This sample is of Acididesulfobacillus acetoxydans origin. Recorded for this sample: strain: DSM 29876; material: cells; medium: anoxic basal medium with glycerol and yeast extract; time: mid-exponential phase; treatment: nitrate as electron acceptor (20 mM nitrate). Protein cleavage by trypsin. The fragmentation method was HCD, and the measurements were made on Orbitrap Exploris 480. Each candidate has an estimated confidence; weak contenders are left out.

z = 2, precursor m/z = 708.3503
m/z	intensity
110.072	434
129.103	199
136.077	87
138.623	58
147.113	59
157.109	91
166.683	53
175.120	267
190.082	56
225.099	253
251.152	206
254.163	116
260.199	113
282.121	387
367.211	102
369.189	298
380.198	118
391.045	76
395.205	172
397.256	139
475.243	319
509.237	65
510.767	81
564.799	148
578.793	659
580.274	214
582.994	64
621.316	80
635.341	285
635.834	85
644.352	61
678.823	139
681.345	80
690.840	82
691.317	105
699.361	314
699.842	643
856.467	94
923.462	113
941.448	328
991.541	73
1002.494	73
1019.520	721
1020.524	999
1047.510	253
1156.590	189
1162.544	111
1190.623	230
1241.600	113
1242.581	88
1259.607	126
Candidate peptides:
1) RPDGIVGMDYHR - fairly confident
Mods: none | Chemical formula: C60H94N20O18S | Error: +6.0 ppm | Backbone bonds with an ion: 5 of 11 | Species: Acididesulfobacillus acetoxydans
Annotation: {"175.120": "y_1", "475.243": "y_3", "1047.510": "y_9", "1162.544": "y_10", "1259.607": "y_11", "254.163": "b_2", "369.189": "b_3", "941.448": "b_9", "1241.600": "b_11", "157.109": "y_1-H2O", "1242.581": "y_11-NH3", "923.462": "b_9-H2O", "699.842": "p-NH3++", "110.072": "H immonium", "136.077": "Y immonium"}